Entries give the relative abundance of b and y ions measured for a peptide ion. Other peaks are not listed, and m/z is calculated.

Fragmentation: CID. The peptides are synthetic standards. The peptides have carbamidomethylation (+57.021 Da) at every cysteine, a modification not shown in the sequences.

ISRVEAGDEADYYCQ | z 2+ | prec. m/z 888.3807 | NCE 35
    m=1629.685;h=22 [b(14)]
    m=1575.638;h=1 [y(13)]
    m=1469.654;h=100 [b(13)]
    m=1419.537;h=6 [y(12)]
    m=1320.469;h=9 [y(11)]
    m=1306.591;h=90 [b(12)]
    m=1191.426;h=29 [y(10)]
    m=1143.528;h=62 [b(11)]
    m=1120.389;h=18 [y(9)]
    m=1063.367;h=5 [y(8)]
    m=1028.501;h=51 [b(10)]
    m=957.464;h=30 [b(9)]
    m=948.340;h=15 [y(7)]
    m=831.839;h=5 [y(14)²⁺]
    m=828.421;h=31 [b(8)]
    m=819.298;h=17 [y(6)]
    m=815.346;h=46 [b(14)²⁺]
    m=788.323;h=4 [y(13)²⁺]
    m=748.261;h=18 [y(5)]
    m=735.331;h=8 [b(13)²⁺]
    m=713.394;h=11 [b(7)]
    m=656.373;h=23 [b(6)]
    m=653.799;h=3 [b(12)²⁺]
    m=633.234;h=26 [y(4)]
    m=585.336;h=30 [b(5)]
    m=572.267;h=1 [b(11)²⁺]
    m=514.754;h=1 [b(10)²⁺]
    m=479.235;h=1 [b(9)²⁺]
    m=470.170;h=32 [y(3)]
    m=456.293;h=8 [b(4)]
    m=414.714;h=1 [b(8)²⁺]
    m=357.224;h=8 [b(3)]
    m=357.201;h=8 [b(7)²⁺]
    m=307.107;h=33 [y(2)]

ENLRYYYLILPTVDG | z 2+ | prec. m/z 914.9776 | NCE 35
    m=1638.889;h=1 [b(13)]
    m=1585.862;h=1 [y(13)]
    m=1539.821;h=1 [b(12)]
    m=1472.778;h=1 [y(12)]
    m=1438.773;h=1 [b(11)]
    m=1341.720;h=92 [b(10)]
    m=1316.677;h=1 [y(11)]
    m=1228.636;h=100 [b(9)]
    m=1153.614;h=1 [y(10)]
    m=1115.552;h=14 [b(8)]
    m=1002.468;h=9 [b(7)]
    m=990.551;h=4 [y(9)]
    m=877.462;h=4 [b(14)²⁺]
    m=839.405;h=8 [b(6)]
    m=827.487;h=7 [y(8)]
    m=819.948;h=7 [b(13)²⁺]
    m=793.435;h=1 [y(13)²⁺]
    m=770.414;h=2 [b(12)²⁺]
    m=736.893;h=1 [y(12)²⁺]
    m=719.890;h=3 [b(11)²⁺]
    m=714.403;h=6 [y(7)]
    m=676.341;h=1 [b(5)]
    m=671.364;h=11 [b(10)²⁺]
    m=614.822;h=8 [b(9)²⁺]
    m=601.319;h=82 [y(6)]
    m=558.280;h=1 [b(8)²⁺]
    m=513.278;h=1 [b(4)]
    m=488.235;h=70 [y(5)]
    m=391.182;h=1 [y(4)]
    m=357.177;h=1 [b(3)]
    m=290.135;h=2 [y(3)]

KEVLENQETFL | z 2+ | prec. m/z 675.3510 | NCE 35
    m=1221.600;h=1 [y(10)]
    m=1218.600;h=9 [b(10)]
    m=1092.557;h=3 [y(9)]
    m=1071.532;h=72 [b(9)]
    m=993.489;h=20 [y(8)]
    m=970.484;h=31 [b(8)]
    m=880.405;h=17 [y(7)]
    m=841.441;h=15 [b(7)]
    m=751.362;h=28 [y(6)]
    m=713.383;h=12 [b(6)]
    m=637.319;h=8 [y(5)]
    m=609.804;h=100 [b(10)²⁺]
    m=599.340;h=57 [b(5)]
    m=536.269;h=29 [b(9)²⁺]
    m=509.261;h=8 [y(4)]
    m=485.746;h=1 [b(8)²⁺]
    m=470.297;h=29 [b(4)]
    m=421.224;h=1 [b(7)²⁺]
    m=380.218;h=9 [y(3)]
    m=357.213;h=16 [b(3)]
    m=357.195;h=16 [b(6)²⁺]
    m=300.174;h=1 [b(5)²⁺]
    m=279.170;h=36 [y(2)]
    m=258.145;h=5 [b(2)]

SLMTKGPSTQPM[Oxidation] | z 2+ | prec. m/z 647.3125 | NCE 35
    m=1206.586;h=1 [y(11)]
    m=1128.572;h=2 [b(11)]
    m=1093.502;h=7 [y(10)]
    m=1031.519;h=100 [b(10)]
    m=962.461;h=21 [y(9)]
    m=903.460;h=30 [b(9)]
    m=861.413;h=12 [y(8)]
    m=802.413;h=7 [b(8)]
    m=733.319;h=49 [y(7)]
    m=715.381;h=3 [b(7)]
    m=676.297;h=15 [y(6)]
    m=618.328;h=12 [b(6)]
    m=603.797;h=1 [y(11)²⁺]
    m=579.244;h=2 [y(5)]
    m=564.790;h=4 [b(11)²⁺]
    m=561.307;h=15 [b(5)]
    m=547.254;h=48 [y(10)²⁺]
    m=516.263;h=2 [b(10)²⁺]
    m=492.212;h=4 [y(4)]
    m=481.734;h=5 [y(9)²⁺]
    m=452.234;h=1 [b(9)²⁺]
    m=433.212;h=17 [b(4)]
    m=431.210;h=1 [y(8)²⁺]
    m=391.165;h=14 [y(3)]
    m=358.194;h=1 [b(7)²⁺]
    m=332.164;h=4 [b(3)]
    m=263.106;h=76 [y(2)]
    m=201.123;h=3 [b(2)]